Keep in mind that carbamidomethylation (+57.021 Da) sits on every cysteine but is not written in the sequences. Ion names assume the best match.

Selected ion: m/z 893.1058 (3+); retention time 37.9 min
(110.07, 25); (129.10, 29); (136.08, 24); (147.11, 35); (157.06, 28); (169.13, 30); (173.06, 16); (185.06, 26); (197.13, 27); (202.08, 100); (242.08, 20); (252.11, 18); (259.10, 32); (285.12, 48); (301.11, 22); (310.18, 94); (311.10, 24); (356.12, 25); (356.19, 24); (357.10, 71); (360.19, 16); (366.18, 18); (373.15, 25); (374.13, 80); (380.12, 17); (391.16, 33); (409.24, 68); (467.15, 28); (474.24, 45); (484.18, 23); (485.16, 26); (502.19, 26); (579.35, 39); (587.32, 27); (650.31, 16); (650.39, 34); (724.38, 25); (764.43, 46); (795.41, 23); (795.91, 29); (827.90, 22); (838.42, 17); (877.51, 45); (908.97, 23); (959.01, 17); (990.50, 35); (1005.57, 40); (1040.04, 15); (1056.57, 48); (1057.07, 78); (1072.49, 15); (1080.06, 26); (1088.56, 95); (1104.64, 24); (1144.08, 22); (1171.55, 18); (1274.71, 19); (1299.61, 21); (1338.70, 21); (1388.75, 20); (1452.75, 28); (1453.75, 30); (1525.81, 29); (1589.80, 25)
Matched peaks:
y1 +K 147.11
y2 +Y 310.18
y3 +V 409.24
y5 +GI 579.35
y6 +A 650.39
y7 +N 764.43
y8 +L 877.51
y9 +Q 1005.57
y10 +V 1104.64
y12 +SM(+15.99) 1338.70
y13 +N 1452.75
y14 +H 1589.80
y14(2+) 795.41
y16(2+) +NI 908.97
y17(2+) +Y 990.50
y18(2+) +V 1040.04
y19(2+) +P 1088.56
b2 +SN 202.08
b3 +G 259.10
b4 +D 374.13
b5 +Q 502.19
y1-H2O 129.10
y12-CH4SO 1274.71
y13-CH4SO 1388.75
y14-CH4SO 1525.81
y19-CH4SO(2+) 1056.57
y19-NH3(2+) 1080.06
y20-NH3(2+) 1144.08
b2-NH3 185.06
b3-NH3 242.08
b4-H2O 356.12
b4-NH3 357.10
b5-H2O 484.18
b5-NH3 485.16
internal-PV-CO 169.13
internal-GD 173.06
internal-PV 197.13
internal-HN 252.11
internal-GDQ 301.11
internal-QLN 356.19
internal-PVY 360.19
internal-PVYN 474.24
internal-PVYNI 587.32
internal-PVYNIH 724.38
immonium H 110.07
immonium Y 136.08
y14(2+)+i 795.91
y19-CH4SO(2+)+i 1057.07
y13+i 1453.75
ID: SNGDQPVYNIHNSM(+15.99)VQLNAGIVYK
Certainty: 0.99
Chemical formula: C116H181N33O38S
Backbone bonds with an ion: 19 of 23
Observed mass: 2676.296 Da

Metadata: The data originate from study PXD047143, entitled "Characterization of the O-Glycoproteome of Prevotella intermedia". Sample from Prevotella intermedia ATCC 25611 = DSM 20706. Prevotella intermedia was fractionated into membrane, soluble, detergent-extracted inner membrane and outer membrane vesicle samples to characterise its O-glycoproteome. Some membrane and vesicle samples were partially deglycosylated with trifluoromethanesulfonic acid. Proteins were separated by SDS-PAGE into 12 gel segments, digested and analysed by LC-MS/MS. Conditions of this sample: strain: ATCC 25611. Protease: trypsin. Fragment spectra were generated by HCD and measured on Orbitrap Fusion Lumos.